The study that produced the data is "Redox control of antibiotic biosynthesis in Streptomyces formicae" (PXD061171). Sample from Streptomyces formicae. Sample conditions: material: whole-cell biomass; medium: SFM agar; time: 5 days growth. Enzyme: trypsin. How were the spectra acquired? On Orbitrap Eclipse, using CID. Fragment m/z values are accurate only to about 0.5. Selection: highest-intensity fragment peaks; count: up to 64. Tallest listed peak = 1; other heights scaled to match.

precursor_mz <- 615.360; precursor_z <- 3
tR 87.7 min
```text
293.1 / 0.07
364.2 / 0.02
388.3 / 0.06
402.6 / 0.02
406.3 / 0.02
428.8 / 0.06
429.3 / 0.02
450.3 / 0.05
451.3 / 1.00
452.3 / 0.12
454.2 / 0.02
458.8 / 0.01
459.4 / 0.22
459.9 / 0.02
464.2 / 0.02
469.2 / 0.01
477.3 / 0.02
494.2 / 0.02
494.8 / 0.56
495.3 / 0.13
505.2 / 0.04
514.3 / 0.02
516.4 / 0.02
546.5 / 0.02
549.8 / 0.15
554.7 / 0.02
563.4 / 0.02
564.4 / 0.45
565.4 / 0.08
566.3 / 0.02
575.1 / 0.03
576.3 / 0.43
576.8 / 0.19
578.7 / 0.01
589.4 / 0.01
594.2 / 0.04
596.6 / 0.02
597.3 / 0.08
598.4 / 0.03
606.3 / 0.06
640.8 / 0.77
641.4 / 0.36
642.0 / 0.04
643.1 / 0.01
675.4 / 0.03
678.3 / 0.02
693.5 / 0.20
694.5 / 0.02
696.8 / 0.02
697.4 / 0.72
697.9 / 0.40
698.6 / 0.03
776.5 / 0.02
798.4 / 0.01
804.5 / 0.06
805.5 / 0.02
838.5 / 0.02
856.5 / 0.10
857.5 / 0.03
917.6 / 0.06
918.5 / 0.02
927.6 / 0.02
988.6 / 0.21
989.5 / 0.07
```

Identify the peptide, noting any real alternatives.
[TMTpro]-ALDAELAYELK[TMTpro] - high

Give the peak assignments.
451.3 is y1; 564.4 is y2; 693.5 is y3; 856.5 is y4; 428.8 is y4 2+; 927.6 is y5; 804.5 is b5; 917.6 is b6; 459.4 is b6 2+; 988.6 is b7; 494.8 is b7 2+; 640.8 is b9 2+; 697.4 is b10 2+; 546.5 is y2-H2O; 450.3 is b6-H2O 2+; 576.3 is b8 2+ or a3; 452.3 is y1 isotope; 565.4 is y2 isotope; 694.5 is y3 isotope; 805.5 is b5 isotope; 857.5 is y4 isotope; 918.5 is b6 isotope; 989.5 is b7 isotope